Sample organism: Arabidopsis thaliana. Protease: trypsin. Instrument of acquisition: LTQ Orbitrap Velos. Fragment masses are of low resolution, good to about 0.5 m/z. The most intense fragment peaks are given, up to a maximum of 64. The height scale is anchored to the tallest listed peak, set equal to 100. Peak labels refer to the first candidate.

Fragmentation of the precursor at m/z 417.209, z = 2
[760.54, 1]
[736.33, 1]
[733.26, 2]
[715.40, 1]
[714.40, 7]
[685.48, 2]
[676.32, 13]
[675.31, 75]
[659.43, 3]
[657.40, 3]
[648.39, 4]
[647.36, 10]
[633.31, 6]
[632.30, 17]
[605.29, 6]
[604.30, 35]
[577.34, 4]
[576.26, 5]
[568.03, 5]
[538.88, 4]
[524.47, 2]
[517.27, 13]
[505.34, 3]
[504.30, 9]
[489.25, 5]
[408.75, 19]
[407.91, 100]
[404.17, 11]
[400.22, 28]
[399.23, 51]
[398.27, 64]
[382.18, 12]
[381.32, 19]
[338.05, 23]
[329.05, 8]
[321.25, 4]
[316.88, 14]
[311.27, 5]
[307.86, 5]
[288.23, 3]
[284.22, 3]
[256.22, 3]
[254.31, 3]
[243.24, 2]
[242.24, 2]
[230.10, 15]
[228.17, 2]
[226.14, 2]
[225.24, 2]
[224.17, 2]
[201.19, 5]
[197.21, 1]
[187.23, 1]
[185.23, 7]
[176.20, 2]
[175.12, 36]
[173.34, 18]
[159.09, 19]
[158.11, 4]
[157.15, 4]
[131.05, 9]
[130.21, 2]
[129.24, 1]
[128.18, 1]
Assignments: a2 131.05; y1-H2O 157.15; y1-NH3 158.11; b2 159.09; y1 175.12; b3 230.10; y3-H2O 311.27; y3 329.05; precursor-H2O++ 407.91; y5 517.27; y6 604.30; y6 isotope 605.29; y7-H2O 657.40; b8 659.43; y7 675.31; y7 isotope 676.32
Matches:
1. ASASTSGPR	0.98
Mods: none
Chemical formula: C32H56N12O14
Matched intensity: 46%
Bonds covered: 5 of 8
Neutral mass: 832.403 Da